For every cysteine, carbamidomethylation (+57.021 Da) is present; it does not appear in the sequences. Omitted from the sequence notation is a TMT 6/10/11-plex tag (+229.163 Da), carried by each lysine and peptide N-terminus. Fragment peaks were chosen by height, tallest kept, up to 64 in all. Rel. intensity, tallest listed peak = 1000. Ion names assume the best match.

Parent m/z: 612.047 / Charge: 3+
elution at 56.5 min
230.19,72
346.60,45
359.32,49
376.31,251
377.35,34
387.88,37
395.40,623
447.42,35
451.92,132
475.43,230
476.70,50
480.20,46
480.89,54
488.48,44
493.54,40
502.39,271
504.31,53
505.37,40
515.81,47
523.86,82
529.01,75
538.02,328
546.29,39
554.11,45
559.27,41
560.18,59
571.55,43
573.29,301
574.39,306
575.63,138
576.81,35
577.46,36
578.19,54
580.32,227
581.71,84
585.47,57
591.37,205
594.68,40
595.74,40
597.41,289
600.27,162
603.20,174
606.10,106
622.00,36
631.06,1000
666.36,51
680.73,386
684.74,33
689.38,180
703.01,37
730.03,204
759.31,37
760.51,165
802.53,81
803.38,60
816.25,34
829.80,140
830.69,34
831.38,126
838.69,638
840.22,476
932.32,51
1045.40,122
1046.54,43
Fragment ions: 631.06 = b8++; 395.40 = b3++; 680.73 = b9++; 538.02 = b6++; 574.39 = y3; 573.29 = b7++; 502.39 = b5++; 376.31 = y1; 475.43 = y2; 730.03 = b10++; 689.38 = y4; 760.51 = y5; 451.92 = b4++; 831.38 = y6; 1045.40 = y8; 606.10 = parent-H2O+++; 359.32 = y1-NH3; 1046.54 = y8 isotope; 377.35 = y1 isotope
Suggested sequence: SKDLTAADVVK (0.99)
PTMs: only the fixed ones; Formula: C73[13C]12H147N16[15N]3O24; Theoretical neutral mass: 1833.1180 Da; Bond coverage: 8 of 10; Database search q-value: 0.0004; Protein: RalA-binding protein 1 (RALBP1, Q15311); Protein's organism: Homo sapiens; Neutral mass: 1833.119 Da; Order not fixed by the main ion series: S1-D3

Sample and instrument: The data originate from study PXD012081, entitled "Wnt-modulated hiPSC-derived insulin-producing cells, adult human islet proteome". Sample: Homo sapiens. Conditions of this sample: run type: fraction series; material: hiPSC-derived pancreatic endocrine cells and adult pancreatic islets (mixed in TMT pool); extract: basic pH reversed-phase peptide fraction. The protein sample was treated with trypsin for digestion. MS2 spectra: CID, acquired on Orbitrap Fusion. Fragment tolerance: 0.5 m/z.